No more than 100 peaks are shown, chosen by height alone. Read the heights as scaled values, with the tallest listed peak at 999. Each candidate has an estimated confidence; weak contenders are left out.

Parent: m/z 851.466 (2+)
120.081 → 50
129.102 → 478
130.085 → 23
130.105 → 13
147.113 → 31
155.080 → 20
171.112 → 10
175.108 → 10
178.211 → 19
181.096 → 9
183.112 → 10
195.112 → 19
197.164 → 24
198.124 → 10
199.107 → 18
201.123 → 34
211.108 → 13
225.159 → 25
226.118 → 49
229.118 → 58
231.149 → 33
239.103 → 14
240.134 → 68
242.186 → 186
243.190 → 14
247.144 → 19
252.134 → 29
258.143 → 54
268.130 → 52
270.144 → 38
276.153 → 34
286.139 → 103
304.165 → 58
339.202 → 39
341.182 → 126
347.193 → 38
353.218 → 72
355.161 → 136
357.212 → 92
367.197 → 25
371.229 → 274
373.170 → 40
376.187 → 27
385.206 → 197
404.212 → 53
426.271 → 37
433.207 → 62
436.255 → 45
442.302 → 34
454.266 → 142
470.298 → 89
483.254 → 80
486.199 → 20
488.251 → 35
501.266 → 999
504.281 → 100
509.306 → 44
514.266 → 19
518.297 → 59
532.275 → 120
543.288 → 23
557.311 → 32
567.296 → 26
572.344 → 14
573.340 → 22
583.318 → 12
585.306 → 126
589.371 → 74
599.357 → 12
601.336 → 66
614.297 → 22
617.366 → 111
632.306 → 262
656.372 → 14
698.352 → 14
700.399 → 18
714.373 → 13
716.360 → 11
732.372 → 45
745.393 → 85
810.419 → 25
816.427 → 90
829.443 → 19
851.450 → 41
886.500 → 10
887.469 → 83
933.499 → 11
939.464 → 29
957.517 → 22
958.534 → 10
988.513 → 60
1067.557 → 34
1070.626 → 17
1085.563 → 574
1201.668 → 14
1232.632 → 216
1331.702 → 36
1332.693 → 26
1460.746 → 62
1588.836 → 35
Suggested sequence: LKEVFPTAALMPGAEK (99%)
Modifications: none
Calculated monoisotopic mass: 1700.9171 Da
Cleavages seen: 15 of 15
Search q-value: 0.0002
Stretches of unproven order: none
Ions assigned:
147.113	y1
276.153	y2
347.193	y3
404.212	y4
501.266	y5
632.306	y6
745.393	y7
816.427	y8
887.469	y9
988.513	y10
1085.563	y11
543.288	y11^2
1232.632	y12
1331.702	y13
1460.746	y14
1588.836	y15
242.186	b2
371.229	b3
470.298	b4
617.366	b5
886.500	b8
1070.626	b10
1201.668	b11
601.336	b11^2
129.102	y1-18
130.085	y1-17
258.143	y2-18
483.254	y5-18
614.297	y6-18
1067.557	y11-18
225.159	b2-17
353.218	b3-18
599.357	b5-18
442.302	a4
589.371	a5
155.080	internal PG
171.112	internal PT-28
181.096	internal PT-18
199.107	internal PT
201.123	internal EV-28
211.108	internal EV-18
226.118	internal PGA
229.118	internal EV
247.144	internal VF
252.134	internal PTA-18
270.144	internal PTA
339.202	internal KEV-18
341.182	internal PTAA
355.161	internal PGAE
357.212	internal KEV
376.187	internal EVF
454.266	internal PTAAL
504.281	internal KEVF
585.306	internal PTAALM
120.081	F immonium
130.105	y1-18 M+1
243.190	b2 M+1

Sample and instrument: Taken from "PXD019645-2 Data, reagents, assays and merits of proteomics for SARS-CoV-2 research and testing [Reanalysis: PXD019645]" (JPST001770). Protein digestion was performed with trypsin. Mass spectrometer: Orbitrap Fusion Lumos.